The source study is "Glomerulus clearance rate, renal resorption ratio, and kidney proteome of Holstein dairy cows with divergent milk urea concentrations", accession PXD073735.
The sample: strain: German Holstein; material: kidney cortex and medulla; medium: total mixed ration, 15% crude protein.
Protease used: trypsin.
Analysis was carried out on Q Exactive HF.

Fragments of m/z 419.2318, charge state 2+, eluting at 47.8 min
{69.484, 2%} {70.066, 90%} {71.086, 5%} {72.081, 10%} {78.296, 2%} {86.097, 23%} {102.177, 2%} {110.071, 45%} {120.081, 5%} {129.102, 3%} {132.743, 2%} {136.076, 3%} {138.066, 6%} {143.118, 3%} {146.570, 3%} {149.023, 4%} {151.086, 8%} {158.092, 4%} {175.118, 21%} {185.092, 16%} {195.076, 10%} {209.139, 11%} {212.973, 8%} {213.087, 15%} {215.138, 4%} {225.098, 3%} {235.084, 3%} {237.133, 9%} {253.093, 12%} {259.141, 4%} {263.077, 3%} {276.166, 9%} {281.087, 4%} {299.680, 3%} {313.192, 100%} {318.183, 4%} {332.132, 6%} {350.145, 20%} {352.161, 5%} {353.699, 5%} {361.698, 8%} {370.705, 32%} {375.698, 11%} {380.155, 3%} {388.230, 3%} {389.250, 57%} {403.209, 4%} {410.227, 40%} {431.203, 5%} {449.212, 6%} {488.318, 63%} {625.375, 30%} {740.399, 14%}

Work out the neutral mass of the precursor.
Subtract 1.00728 from the m/z and multiply the result by 2: 836.449 Da.

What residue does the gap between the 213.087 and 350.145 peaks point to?
Between the peaks lies a gap of 137.058, matching histidine (H), for which the residue mass is 137.059.

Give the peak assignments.
70.066  imm P
72.081  imm V
86.097  imm L/I
110.071  imm H
158.092  y1-NH3
175.118  y1
185.092  a2
195.076  b2-H2O
209.139  internal-HV-CO
213.087  b2
215.138  internal-IT
225.098  internal-DH-CO
237.133  internal-HV
253.093  internal-DH
259.141  y2-NH3
276.166  y2
313.192  y5^2+
332.132  b3-H2O
350.145  b3
352.161  internal-DHV
361.698  y6-H2O^2+
370.705  y6^2+
389.250  y3
410.227  prec-H2O^2+
431.203  b4-H2O
449.212  b4
488.318  y4
625.375  y5
740.399  y6

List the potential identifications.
{"PDHVITR": "99%"}

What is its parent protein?
Adenylate kinase 4, mitochondrial (AK4, Q0VCP1), residues 65 to 71.